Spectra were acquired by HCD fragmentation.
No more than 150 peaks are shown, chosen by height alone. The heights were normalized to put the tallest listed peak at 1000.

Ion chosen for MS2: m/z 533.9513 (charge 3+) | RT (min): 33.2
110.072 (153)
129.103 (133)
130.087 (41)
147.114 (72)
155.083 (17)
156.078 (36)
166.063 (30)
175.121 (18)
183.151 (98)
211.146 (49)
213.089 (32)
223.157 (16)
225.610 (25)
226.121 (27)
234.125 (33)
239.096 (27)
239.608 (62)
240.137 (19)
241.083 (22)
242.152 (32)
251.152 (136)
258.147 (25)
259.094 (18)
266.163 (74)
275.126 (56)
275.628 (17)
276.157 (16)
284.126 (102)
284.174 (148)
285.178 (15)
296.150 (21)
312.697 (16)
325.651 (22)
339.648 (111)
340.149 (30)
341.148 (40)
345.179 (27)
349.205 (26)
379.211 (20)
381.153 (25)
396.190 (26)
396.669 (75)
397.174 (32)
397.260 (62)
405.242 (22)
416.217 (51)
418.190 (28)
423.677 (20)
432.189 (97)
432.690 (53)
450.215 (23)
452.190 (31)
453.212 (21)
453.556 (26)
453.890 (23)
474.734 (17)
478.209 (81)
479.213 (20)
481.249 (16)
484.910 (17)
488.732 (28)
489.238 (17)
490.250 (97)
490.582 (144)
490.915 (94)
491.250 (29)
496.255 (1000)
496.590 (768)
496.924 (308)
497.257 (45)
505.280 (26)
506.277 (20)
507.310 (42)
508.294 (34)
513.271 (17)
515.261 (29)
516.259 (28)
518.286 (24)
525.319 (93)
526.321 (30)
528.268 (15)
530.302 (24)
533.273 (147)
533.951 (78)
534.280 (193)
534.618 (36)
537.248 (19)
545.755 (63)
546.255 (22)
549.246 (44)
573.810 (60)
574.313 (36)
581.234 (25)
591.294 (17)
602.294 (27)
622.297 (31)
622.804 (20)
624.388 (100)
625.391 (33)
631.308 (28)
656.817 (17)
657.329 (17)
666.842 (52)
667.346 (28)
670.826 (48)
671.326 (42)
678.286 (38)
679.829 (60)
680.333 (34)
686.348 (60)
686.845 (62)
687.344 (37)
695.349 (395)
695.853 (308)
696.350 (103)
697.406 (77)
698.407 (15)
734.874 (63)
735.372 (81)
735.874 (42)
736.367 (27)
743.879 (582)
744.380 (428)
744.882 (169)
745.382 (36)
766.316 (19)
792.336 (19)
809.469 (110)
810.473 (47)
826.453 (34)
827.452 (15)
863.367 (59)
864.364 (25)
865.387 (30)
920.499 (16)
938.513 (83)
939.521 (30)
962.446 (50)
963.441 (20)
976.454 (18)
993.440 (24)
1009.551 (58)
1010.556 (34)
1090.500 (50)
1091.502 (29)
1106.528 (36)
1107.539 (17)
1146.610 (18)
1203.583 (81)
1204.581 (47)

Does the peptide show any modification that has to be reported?
No modifications to list.

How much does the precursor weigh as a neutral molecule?
1598.832 Da, obtained as 3 × (m/z − 1.00728).

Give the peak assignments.
147.114 is y1 +K, 284.174 is y2 +H, 397.260 is y3 +I, 525.319 is y4 +Q, 624.388 is y5 +V, 312.697 is y5(2+), 809.469 is y7 +NA, 405.242 is y7(2+), 938.513 is y8 +E, 1009.551 is y9 +A, 505.280 is y9(2+), 1146.610 is y10 +H, 573.810 is y10(2+), 666.842 is y12(2+) +GE, 695.349 is y13(2+) +G, 743.879 is y14(2+) +P, 496.255 is y14(3+), 211.146 is b2 +LP, 591.294 is b6, 296.150 is b6(2+), 396.190 is b8(2+) +AE, 453.212 is b9(2+) +N, 976.454 is b10 +A, 488.732 is b10(2+), 1203.583 is b12 +VQ, 602.294 is b12(2+), 129.103 is y1-H2O, 130.087 is y1-NH3, 266.163 is y2-H2O, 507.310 is y4-H2O, 508.294 is y4-NH3, 920.499 is y8-H2O, 686.348 is y13-H2O(2+), 686.845 is y13-NH3(2+), 734.874 is y14-H2O(2+), 735.372 is y14-NH3(2+), 183.151 is a2, 533.951 is p(3+), 155.083 is internal PG, 223.157 is internal IH-CO, 242.152 is internal QI, 251.152 is internal IH, 341.148 is internal PGGE, 379.211 is internal QIH, 381.153 is internal GGEH, 452.190 is internal HAEN, 478.209 is internal PGGEH, 549.246 is internal PGGEHA, 110.072 is Imm-H, 285.178 is y2 iso1, 479.213 is internal PGGEH iso1, 489.238 is b10(2+) iso1, 496.590 is y14(3+) iso1, 496.924 is y14(3+) iso2, 497.257 is y14(3+) iso3, 526.321 is y4 iso1, 574.313 is y10(2+) iso1, 625.391 is y5 iso1, 667.346 is y12(2+) iso1, 687.344 is y13-NH3(2+) iso1, 695.853 is y13(2+) iso1, 696.350 is y13(2+) iso2, 735.874 is y14-NH3(2+) iso1, 744.380 is y14(2+) iso1, 744.882 is y14(2+) iso2, 745.382 is y14(2+) iso3, 810.473 is y7 iso1, 939.521 is y8 iso1, 1010.556 is y9 iso1, 1204.581 is b12 iso1

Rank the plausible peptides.
1. LPGGEHAENAVQIHK [high, 99%]